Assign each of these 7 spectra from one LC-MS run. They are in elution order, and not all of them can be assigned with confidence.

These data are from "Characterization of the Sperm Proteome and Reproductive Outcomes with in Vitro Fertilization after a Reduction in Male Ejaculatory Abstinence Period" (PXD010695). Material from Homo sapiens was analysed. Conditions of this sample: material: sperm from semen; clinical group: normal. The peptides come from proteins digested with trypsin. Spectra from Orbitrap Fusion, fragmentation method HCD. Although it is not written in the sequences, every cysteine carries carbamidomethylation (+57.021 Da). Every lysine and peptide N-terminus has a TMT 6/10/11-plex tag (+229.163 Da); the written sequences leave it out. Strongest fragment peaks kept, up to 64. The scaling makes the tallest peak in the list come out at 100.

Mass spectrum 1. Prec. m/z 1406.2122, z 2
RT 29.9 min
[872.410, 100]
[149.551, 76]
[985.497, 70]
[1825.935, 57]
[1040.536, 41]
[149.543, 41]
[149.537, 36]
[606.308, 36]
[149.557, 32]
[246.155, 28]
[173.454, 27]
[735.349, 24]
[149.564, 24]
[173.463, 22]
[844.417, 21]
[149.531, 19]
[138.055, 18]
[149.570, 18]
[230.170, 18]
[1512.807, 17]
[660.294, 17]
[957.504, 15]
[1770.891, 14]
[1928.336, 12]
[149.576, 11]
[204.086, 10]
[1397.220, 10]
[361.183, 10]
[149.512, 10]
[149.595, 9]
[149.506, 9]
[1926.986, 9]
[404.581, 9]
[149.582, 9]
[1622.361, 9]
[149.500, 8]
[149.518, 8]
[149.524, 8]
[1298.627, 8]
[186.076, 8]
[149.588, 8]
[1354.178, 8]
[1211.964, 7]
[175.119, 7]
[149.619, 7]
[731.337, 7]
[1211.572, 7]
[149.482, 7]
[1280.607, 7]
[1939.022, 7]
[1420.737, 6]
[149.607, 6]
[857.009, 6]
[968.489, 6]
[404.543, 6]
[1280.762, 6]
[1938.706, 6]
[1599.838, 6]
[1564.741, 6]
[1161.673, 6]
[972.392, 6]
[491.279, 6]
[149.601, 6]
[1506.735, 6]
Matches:
* FNDEHIPESPYLVPVIAPSDDAR picked at isotope +1, firm
Molecular formula: C124[13C]4H193N30[15N]O40
Protein's organism: Homo sapiens
Stretches of unproven order: F1-N2, P7-E8, P10-V13, P14-V15, P18-D20
Interpreted peaks:
[872.410, 100] (b5)
[149.551, 76] (n/a)
[985.497, 70] (b6)
[1825.935, 57] (y17)
[1040.536, 41] (y10)
[149.543, 41] (n/a)
[149.537, 36] (n/a)
[606.308, 36] (b3)
[149.557, 32] (n/a)
[246.155, 28] (y2)
[173.454, 27] (n/a)
[735.349, 24] (b4)
[149.564, 24] (n/a)
[173.463, 22] (n/a)
[844.417, 21] (y8)
[149.531, 19] (n/a)
[138.055, 18] (n/a)
[149.570, 18] (n/a)
[230.170, 18] (whole tag)
[1512.807, 17] (y14)
[660.294, 17] (y6)
[957.504, 15] (a6)
[1770.891, 14] (b13)
[1928.336, 12] (n/a)
[149.576, 11] (n/a)
[204.086, 10] (n/a)
[1397.220, 10] (n/a)
[361.183, 10] (y3)
[149.512, 10] (n/a)
[149.595, 9] (n/a)
[149.506, 9] (n/a)
[1926.986, 9] (n/a)
[404.581, 9] (n/a)
[149.582, 9] (n/a)
[1622.361, 9] (n/a)
[149.500, 8] (n/a)
[149.518, 8] (n/a)
[149.524, 8] (n/a)
[1298.627, 8] (b9)
[186.076, 8] (n/a)
[149.588, 8] (n/a)
[1354.178, 8] (n/a)
[1211.964, 7] (n/a)
[175.119, 7] (y1)
[149.619, 7] (n/a)
[731.337, 7] (y7)
[1211.572, 7] (n/a)
[149.482, 7] (n/a)
[1280.607, 7] (b9-H2O)
[1939.022, 7] (y18)
[1420.737, 6] (n/a)
[149.607, 6] (n/a)
[857.009, 6] (n/a)
[968.489, 6] (n/a)
[404.543, 6] (n/a)
[1280.762, 6] (n/a)
[1938.706, 6] (n/a)
[1599.838, 6] (y15)
[1564.741, 6] (n/a)
[1161.673, 6] (n/a)
[972.392, 6] (n/a)
[491.279, 6] (b2)
[149.601, 6] (n/a)
[1506.735, 6] (n/a)

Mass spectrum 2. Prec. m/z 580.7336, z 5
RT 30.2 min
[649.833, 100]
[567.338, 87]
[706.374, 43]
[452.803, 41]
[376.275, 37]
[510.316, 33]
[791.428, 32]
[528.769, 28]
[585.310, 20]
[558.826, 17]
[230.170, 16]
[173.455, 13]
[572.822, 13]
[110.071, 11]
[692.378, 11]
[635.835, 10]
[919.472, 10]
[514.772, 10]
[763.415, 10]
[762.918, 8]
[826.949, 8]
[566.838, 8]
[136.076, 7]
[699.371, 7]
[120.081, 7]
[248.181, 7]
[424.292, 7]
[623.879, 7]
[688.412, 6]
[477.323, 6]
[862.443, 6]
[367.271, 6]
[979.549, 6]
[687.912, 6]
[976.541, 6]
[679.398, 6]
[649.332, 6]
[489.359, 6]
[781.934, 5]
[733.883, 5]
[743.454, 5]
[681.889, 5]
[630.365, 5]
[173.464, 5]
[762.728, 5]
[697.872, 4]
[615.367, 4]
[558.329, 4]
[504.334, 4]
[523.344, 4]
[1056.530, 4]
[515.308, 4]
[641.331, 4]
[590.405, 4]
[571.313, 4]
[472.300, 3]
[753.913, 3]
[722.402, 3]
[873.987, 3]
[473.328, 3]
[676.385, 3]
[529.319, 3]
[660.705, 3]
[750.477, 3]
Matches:
* LEGFAN(+0.98)GHLEILGAINDGNKK picked at isotope +1, good
Molecular formula: C121[13C]12H215N30[15N]3O38
Protein's organism: Homo sapiens
Stretches of unproven order: L1-E2, A5-G7
Interpreted peaks:
[649.833, 100] (b10++)
[567.338, 87] (y6++)
[706.374, 43] (b11++)
[452.803, 41] (y4++)
[376.275, 37] (y1)
[510.316, 33] (y5++)
[791.428, 32] (b13++)
[528.769, 28] (b8++)
[585.310, 20] (b9++)
[558.826, 17] (y6-NH3++)
[230.170, 16] (whole tag)
[173.455, 13] (n/a)
[572.822, 13] (n/a)
[110.071, 11] (imm H)
[692.378, 11] (n/a)
[635.835, 10] (n/a)
[919.472, 10] (b7)
[514.772, 10] (n/a)
[763.415, 10] (b12++ isotope)
[762.918, 8] (b12++)
[826.949, 8] (b14++)
[566.838, 8] (n/a)
[136.076, 7] (n/a)
[699.371, 7] (n/a)
[120.081, 7] (imm F)
[248.181, 7] (n/a)
[424.292, 7] (y3++)
[623.879, 7] (y7++)
[688.412, 6] (y9++ isotope)
[477.323, 6] (n/a)
[862.443, 6] (n/a)
[367.271, 6] (y2++)
[979.549, 6] (n/a)
[687.912, 6] (y9++)
[976.541, 6] (n/a)
[679.398, 6] (y9-NH3++)
[649.332, 6] (n/a)
[489.359, 6] (n/a)
[781.934, 5] (n/a)
[733.883, 5] (n/a)
[743.454, 5] (n/a)
[681.889, 5] (n/a)
[630.365, 5] (n/a)
[173.464, 5] (n/a)
[762.728, 5] (n/a)
[697.872, 4] (n/a)
[615.367, 4] (y7-NH3++)
[558.329, 4] (y6-H2O++)
[504.334, 4] (n/a)
[523.344, 4] (n/a)
[1056.530, 4] (b8)
[515.308, 4] (n/a)
[641.331, 4] (n/a)
[590.405, 4] (n/a)
[571.313, 4] (n/a)
[472.300, 3] (b2)
[753.913, 3] (b12-H2O++)
[722.402, 3] (n/a)
[873.987, 3] (n/a)
[473.328, 3] (n/a)
[676.385, 3] (b4)
[529.319, 3] (b3)
[660.705, 3] (n/a)
[750.477, 3] (n/a)

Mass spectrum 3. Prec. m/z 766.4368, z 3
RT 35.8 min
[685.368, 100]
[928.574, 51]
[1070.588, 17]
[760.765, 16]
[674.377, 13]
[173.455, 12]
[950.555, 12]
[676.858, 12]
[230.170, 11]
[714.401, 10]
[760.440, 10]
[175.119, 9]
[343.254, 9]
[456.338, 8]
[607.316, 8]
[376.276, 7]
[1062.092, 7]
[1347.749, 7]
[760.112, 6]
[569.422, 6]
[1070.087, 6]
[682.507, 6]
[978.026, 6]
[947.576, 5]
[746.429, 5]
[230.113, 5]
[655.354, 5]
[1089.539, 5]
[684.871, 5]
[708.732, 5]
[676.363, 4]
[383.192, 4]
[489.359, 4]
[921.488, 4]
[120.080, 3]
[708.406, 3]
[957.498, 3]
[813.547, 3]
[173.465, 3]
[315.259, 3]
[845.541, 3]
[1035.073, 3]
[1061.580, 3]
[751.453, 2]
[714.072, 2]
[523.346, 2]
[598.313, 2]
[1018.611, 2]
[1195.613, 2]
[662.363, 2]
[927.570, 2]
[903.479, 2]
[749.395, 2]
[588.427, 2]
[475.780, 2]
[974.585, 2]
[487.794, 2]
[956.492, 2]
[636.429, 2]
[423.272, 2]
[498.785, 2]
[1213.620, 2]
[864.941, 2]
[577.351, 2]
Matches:
* LIILMDPFEEALKER with a sodium ion in place of a proton (+21.982 Da) (unlocalised), good
Protein's organism: Homo sapiens
Interpreted peaks:
[685.368, 100] (n/a)
[928.574, 51] (n/a)
[1070.588, 17] (n/a)
[760.765, 16] (parent-NH3+++)
[674.377, 13] (y9++)
[173.455, 12] (n/a)
[950.555, 12] (b6)
[676.858, 12] (n/a)
[230.170, 11] (whole tag)
[714.401, 10] (n/a)
[760.440, 10] (parent-H2O+++)
[175.119, 9] (y1)
[343.254, 9] (b1)
[456.338, 8] (b2)
[607.316, 8] (n/a)
[376.276, 7] (n/a)
[1062.092, 7] (b14++)
[1347.749, 7] (y9)
[760.112, 6] (n/a)
[569.422, 6] (b3)
[1070.087, 6] (n/a)
[682.507, 6] (b4)
[978.026, 6] (y14++)
[947.576, 5] (n/a)
[746.429, 5] (n/a)
[230.113, 5] (n/a)
[655.354, 5] (n/a)
[1089.539, 5] (n/a)
[684.871, 5] (n/a)
[708.732, 5] (n/a)
[676.363, 4] (n/a)
[383.192, 4] (n/a)
[489.359, 4] (n/a)
[921.488, 4] (y13++)
[120.080, 3] (imm F)
[708.406, 3] (n/a)
[957.498, 3] (n/a)
[813.547, 3] (b5)
[173.465, 3] (n/a)
[315.259, 3] (a1)
[845.541, 3] (y5)
[1035.073, 3] (n/a)
[1061.580, 3] (n/a)
[751.453, 2] (n/a)
[714.072, 2] (n/a)
[523.346, 2] (n/a)
[598.313, 2] (n/a)
[1018.611, 2] (n/a)
[1195.613, 2] (n/a)
[662.363, 2] (n/a)
[927.570, 2] (n/a)
[903.479, 2] (n/a)
[749.395, 2] (n/a)
[588.427, 2] (n/a)
[475.780, 2] (n/a)
[974.585, 2] (y6)
[487.794, 2] (y6++)
[956.492, 2] (n/a)
[636.429, 2] (n/a)
[423.272, 2] (y5++)
[498.785, 2] (n/a)
[1213.620, 2] (n/a)
[864.941, 2] (y12++)
[577.351, 2] (n/a)

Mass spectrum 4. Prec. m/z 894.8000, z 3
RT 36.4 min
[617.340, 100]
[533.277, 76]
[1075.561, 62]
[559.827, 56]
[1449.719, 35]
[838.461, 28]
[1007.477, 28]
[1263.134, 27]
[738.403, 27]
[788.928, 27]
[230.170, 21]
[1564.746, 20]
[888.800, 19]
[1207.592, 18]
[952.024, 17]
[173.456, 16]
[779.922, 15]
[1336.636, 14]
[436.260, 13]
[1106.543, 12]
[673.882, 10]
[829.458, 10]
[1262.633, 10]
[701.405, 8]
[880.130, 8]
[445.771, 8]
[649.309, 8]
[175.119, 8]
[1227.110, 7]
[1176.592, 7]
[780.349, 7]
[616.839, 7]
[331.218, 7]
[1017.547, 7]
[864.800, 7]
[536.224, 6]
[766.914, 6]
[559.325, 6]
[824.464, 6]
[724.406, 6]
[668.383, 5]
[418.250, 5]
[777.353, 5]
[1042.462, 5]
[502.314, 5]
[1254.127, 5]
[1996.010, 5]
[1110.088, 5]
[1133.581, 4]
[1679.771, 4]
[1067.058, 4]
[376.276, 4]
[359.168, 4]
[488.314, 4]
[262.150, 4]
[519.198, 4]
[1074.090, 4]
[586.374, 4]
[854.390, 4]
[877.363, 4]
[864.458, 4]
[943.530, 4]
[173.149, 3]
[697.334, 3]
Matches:
* TSN(+0.98)KIDDIETVINMLCNSR, firm
Molecular formula: C106[13C]8H194N28[15N]2O39S2
Protein's organism: Homo sapiens
Stretches of unproven order: I12-N13, C16-N17
Interpreted peaks:
[617.340, 100] (b7++)
[533.277, 76] (b3)
[1075.561, 62] (y16++)
[559.827, 56] (b6++)
[1449.719, 35] (y12)
[838.461, 28] (b11++)
[1007.477, 28] (y8)
[1263.134, 27] (n/a)
[738.403, 27] (b9++)
[788.928, 27] (b10++)
[230.170, 21] (whole tag)
[1564.746, 20] (y13)
[888.800, 19] (parent-H2O+++)
[1207.592, 18] (y10)
[952.024, 17] (b13++)
[173.456, 16] (n/a)
[779.922, 15] (b10-H2O++)
[1336.636, 14] (y11)
[436.260, 13] (n/a)
[1106.543, 12] (y9)
[673.882, 10] (b8++)
[829.458, 10] (b11-H2O++)
[1262.633, 10] (n/a)
[701.405, 8] (int N(+0.98)KID)
[880.130, 8] (n/a)
[445.771, 8] (b4++)
[649.309, 8] (y5)
[175.119, 8] (y1)
[1227.110, 7] (n/a)
[1176.592, 7] (y18++)
[780.349, 7] (y6)
[616.839, 7] (n/a)
[331.218, 7] (b1)
[1017.547, 7] (b14++)
[864.800, 7] (n/a)
[536.224, 6] (y4)
[766.914, 6] (n/a)
[559.325, 6] (n/a)
[824.464, 6] (n/a)
[724.406, 6] (n/a)
[668.383, 5] (n/a)
[418.250, 5] (b2)
[777.353, 5] (n/a)
[1042.462, 5] (n/a)
[502.314, 5] (b5++)
[1254.127, 5] (n/a)
[1996.010, 5] (n/a)
[1110.088, 5] (n/a)
[1133.581, 4] (n/a)
[1679.771, 4] (y14)
[1067.058, 4] (n/a)
[376.276, 4] (n/a)
[359.168, 4] (y3-NH3)
[488.314, 4] (n/a)
[262.150, 4] (y2)
[519.198, 4] (y4-NH3)
[1074.090, 4] (b15++)
[586.374, 4] (int N(+0.98)KI)
[854.390, 4] (n/a)
[877.363, 4] (y7-NH3)
[864.458, 4] (n/a)
[943.530, 4] (n/a)
[173.149, 3] (n/a)
[697.334, 3] (n/a)

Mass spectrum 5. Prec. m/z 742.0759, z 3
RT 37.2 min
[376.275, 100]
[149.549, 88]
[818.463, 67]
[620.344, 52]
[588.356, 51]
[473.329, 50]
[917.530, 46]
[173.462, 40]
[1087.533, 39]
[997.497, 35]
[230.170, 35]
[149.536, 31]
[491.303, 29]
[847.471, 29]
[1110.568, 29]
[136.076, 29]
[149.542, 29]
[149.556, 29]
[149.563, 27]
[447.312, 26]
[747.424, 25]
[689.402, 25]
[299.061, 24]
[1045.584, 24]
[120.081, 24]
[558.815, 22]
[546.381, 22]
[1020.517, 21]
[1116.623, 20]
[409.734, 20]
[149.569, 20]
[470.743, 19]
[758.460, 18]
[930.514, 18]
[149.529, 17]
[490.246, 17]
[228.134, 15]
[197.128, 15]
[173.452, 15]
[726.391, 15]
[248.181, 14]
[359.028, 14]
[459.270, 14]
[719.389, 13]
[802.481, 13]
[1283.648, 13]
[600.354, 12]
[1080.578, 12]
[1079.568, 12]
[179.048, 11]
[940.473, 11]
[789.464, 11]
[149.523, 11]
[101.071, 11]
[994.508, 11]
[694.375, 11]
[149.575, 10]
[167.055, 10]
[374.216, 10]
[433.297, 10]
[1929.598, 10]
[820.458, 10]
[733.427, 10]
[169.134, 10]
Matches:
* LQEFAVQALM(+15.99)NLEDK picked at isotope +1, firm
Molecular formula: C93[13C]8H165N21[15N]2O30S
Protein's organism: Homo sapiens
Stretches of unproven order: L1-E3
Interpreted peaks:
[376.275, 100] (y1)
[149.549, 88] (n/a)
[818.463, 67] (b5)
[620.344, 52] (y3)
[588.356, 51] (n/a)
[473.329, 50] (n/a)
[917.530, 46] (b6)
[173.462, 40] (n/a)
[1087.533, 39] (n/a)
[997.497, 35] (n/a)
[230.170, 35] (whole tag)
[149.536, 31] (n/a)
[491.303, 29] (y2)
[847.471, 29] (y5)
[1110.568, 29] (n/a)
[136.076, 29] (n/a)
[149.542, 29] (n/a)
[149.556, 29] (n/a)
[149.563, 27] (n/a)
[447.312, 26] (n/a)
[747.424, 25] (b4)
[689.402, 25] (n/a)
[299.061, 24] (n/a)
[1045.584, 24] (b7)
[120.081, 24] (imm F)
[558.815, 22] (n/a)
[546.381, 22] (n/a)
[1020.517, 21] (n/a)
[1116.623, 20] (b8)
[409.734, 20] (n/a)
[149.569, 20] (n/a)
[470.743, 19] (n/a)
[758.460, 18] (n/a)
[930.514, 18] (y6-CH4SO)
[149.529, 17] (n/a)
[490.246, 17] (n/a)
[228.134, 15] (n/a)
[197.128, 15] (n/a)
[173.452, 15] (n/a)
[726.391, 15] (n/a)
[248.181, 14] (n/a)
[359.028, 14] (n/a)
[459.270, 14] (n/a)
[719.389, 13] (n/a)
[802.481, 13] (n/a)
[1283.648, 13] (n/a)
[600.354, 12] (b3)
[1080.578, 12] (n/a)
[1079.568, 12] (n/a)
[179.048, 11] (n/a)
[940.473, 11] (n/a)
[789.464, 11] (n/a)
[149.523, 11] (n/a)
[101.071, 11] (imm Q)
[994.508, 11] (y6)
[694.375, 11] (y10-H2O++)
[149.575, 10] (n/a)
[167.055, 10] (n/a)
[374.216, 10] (n/a)
[433.297, 10] (n/a)
[1929.598, 10] (n/a)
[820.458, 10] (n/a)
[733.427, 10] (y4)
[169.134, 10] (n/a)

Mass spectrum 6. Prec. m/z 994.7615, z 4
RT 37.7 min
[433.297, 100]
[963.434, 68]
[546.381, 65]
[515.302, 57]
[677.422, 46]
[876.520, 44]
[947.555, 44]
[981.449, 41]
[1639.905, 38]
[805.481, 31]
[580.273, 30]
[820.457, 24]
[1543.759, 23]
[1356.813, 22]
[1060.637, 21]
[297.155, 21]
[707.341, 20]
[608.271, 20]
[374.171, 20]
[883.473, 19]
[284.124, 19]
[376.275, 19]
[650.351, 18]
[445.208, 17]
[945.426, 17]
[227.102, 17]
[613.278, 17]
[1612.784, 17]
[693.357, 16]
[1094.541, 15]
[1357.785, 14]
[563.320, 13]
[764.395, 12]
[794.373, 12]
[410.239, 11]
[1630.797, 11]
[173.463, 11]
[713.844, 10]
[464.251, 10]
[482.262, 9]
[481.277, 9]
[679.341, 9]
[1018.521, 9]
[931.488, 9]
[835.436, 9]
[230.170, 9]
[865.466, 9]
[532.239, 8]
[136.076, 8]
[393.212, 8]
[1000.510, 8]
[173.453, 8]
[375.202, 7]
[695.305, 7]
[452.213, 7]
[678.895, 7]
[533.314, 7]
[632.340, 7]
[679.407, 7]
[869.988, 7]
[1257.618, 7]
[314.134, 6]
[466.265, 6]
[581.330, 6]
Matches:
* TTT(+79.97)PPSSPPPTAVSPEFAYVPADPAQLAAQMLGK, tentative
* TT(+79.97)TPPSSPPPTAVSPEFAYVPADPAQLAAQMLGK, speculative
* T(+79.97)TTPPSSPPPTAVSPEFAYVPADPAQLAAQMLGK, speculative
* TTTPPSS(+79.97)PPPTAVSPEFAYVPADPAQLAAQMLGK, speculative
The peaks do not settle the modification site.
Interpreted peaks, assuming the first:
[433.297, 100] (y2)
[963.434, 68] (b7-H2O)
[546.381, 65] (y3)
[515.302, 57] (b3-H3PO4)
[677.422, 46] (y4)
[876.520, 44] (y6)
[947.555, 44] (y7)
[981.449, 41] (b7)
[1639.905, 38] (y14)
[805.481, 31] (y5)
[580.273, 30] (int PADPAQ)
[820.457, 24] (y14++)
[1543.759, 23] (b13)
[1356.813, 22] (n/a)
[1060.637, 21] (y8)
[297.155, 21] (int PAQ)
[707.341, 20] (int PEFAYV)
[608.271, 20] (int PEFAY)
[374.171, 20] (int PEF)
[883.473, 19] (b7-H3PO4)
[284.124, 19] (int PAD)
[376.275, 19] (y1)
[650.351, 18] (n/a)
[445.208, 17] (int PEFA)
[945.426, 17] (n/a)
[227.102, 17] (int PE)
[613.278, 17] (b3)
[1612.784, 17] (b14-H2O)
[693.357, 16] (n/a)
[1094.541, 15] (n/a)
[1357.785, 14] (n/a)
[563.320, 13] (int PPPTAV)
[764.395, 12] (n/a)
[794.373, 12] (n/a)
[410.239, 11] (int PAQL)
[1630.797, 11] (b14)
[173.463, 11] (n/a)
[713.844, 10] (n/a)
[464.251, 10] (int PPPTA)
[482.262, 9] (n/a)
[481.277, 9] (int PAQLA)
[679.341, 9] (n/a)
[1018.521, 9] (n/a)
[931.488, 9] (n/a)
[835.436, 9] (n/a)
[230.170, 9] (whole tag)
[865.466, 9] (n/a)
[532.239, 8] (n/a)
[136.076, 8] (imm Y)
[393.212, 8] (int PPPT)
[1000.510, 8] (n/a)
[173.453, 8] (n/a)
[375.202, 7] (n/a)
[695.305, 7] (n/a)
[452.213, 7] (int PADPA)
[678.895, 7] (y11++)
[533.314, 7] (n/a)
[632.340, 7] (n/a)
[679.407, 7] (n/a)
[869.988, 7] (y15++)
[1257.618, 7] (n/a)
[314.134, 6] (int SPE)
[466.265, 6] (int PPTAV)
[581.330, 6] (n/a)

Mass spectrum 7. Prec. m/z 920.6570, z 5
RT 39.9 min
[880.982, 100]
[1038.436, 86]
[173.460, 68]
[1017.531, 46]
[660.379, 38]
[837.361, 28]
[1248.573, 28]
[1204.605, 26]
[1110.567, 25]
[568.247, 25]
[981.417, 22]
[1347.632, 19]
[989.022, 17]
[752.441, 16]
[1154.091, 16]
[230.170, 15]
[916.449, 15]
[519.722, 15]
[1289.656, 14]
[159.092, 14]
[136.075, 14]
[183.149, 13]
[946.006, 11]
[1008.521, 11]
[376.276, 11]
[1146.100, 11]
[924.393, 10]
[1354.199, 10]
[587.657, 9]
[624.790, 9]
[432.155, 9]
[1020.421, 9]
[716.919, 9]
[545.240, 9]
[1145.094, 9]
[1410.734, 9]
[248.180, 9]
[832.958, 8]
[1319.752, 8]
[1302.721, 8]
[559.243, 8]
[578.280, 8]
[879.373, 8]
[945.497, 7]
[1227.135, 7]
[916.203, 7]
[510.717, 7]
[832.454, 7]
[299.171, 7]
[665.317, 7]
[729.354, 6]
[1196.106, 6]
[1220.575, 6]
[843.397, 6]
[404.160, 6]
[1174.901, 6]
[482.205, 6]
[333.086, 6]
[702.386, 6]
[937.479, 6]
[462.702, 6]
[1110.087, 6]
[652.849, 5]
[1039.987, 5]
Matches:
* STCSGDSGGPLVCN(+0.98)GVLQGITSWGSEPCALPERPSLYTK picked at isotope +2, fair
* STCSGDSGGPLVCNGVLQ(+0.98)GITSWGSEPCALPERPSLYTK picked at isotope +2, speculative
* STCSGDSGGPLVCNGVLQGITSWGSEPCALPERPSLYTK picked at isotope +3, speculative
The extra dalton could be deamidation or an isotope peak.
Protein's organism: Homo sapiens
Interpreted peaks, assuming the first:
[880.982, 100] (y13++)
[1038.436, 86] (b9)
[173.460, 68] (n/a)
[1017.531, 46] (y16++)
[660.379, 38] (y9++)
[837.361, 28] (b6)
[1248.573, 28] (b11)
[1204.605, 26] (y19++)
[1110.567, 25] (y17++)
[568.247, 25] (n/a)
[981.417, 22] (b8)
[1347.632, 19] (b12)
[989.022, 17] (y15++)
[752.441, 16] (y11++)
[1154.091, 16] (y18++)
[230.170, 15] (whole tag)
[916.449, 15] (n/a)
[519.722, 15] (n/a)
[1289.656, 14] (y21++)
[159.092, 14] (imm W)
[136.075, 14] (imm Y)
[183.149, 13] (n/a)
[946.006, 11] (y14++ isotope)
[1008.521, 11] (y16-H2O++)
[376.276, 11] (y1)
[1146.100, 11] (n/a)
[924.393, 10] (b7)
[1354.199, 10] (n/a)
[587.657, 9] (y13+++)
[624.790, 9] (n/a)
[432.155, 9] (int VCN(+0.98)G)
[1020.421, 9] (b9-H2O)
[716.919, 9] (y10++)
[545.240, 9] (n/a)
[1145.094, 9] (n/a)
[1410.734, 9] (n/a)
[248.180, 9] (n/a)
[832.958, 8] (y12++ isotope)
[1319.752, 8] (y9)
[1302.721, 8] (y9-NH3)
[559.243, 8] (n/a)
[578.280, 8] (b3)
[879.373, 8] (n/a)
[945.497, 7] (y14++)
[1227.135, 7] (n/a)
[916.203, 7] (n/a)
[510.717, 7] (n/a)
[832.454, 7] (y12++)
[299.171, 7] (int LQG)
[665.317, 7] (b4)
[729.354, 6] (n/a)
[1196.106, 6] (y19-NH3++)
[1220.575, 6] (a11)
[843.397, 6] (n/a)
[404.160, 6] (n/a)
[1174.901, 6] (n/a)
[482.205, 6] (n/a)
[333.086, 6] (int CN(+0.98)G)
[702.386, 6] (n/a)
[937.479, 6] (n/a)
[462.702, 6] (n/a)
[1110.087, 6] (n/a)
[652.849, 5] (n/a)
[1039.987, 5] (n/a)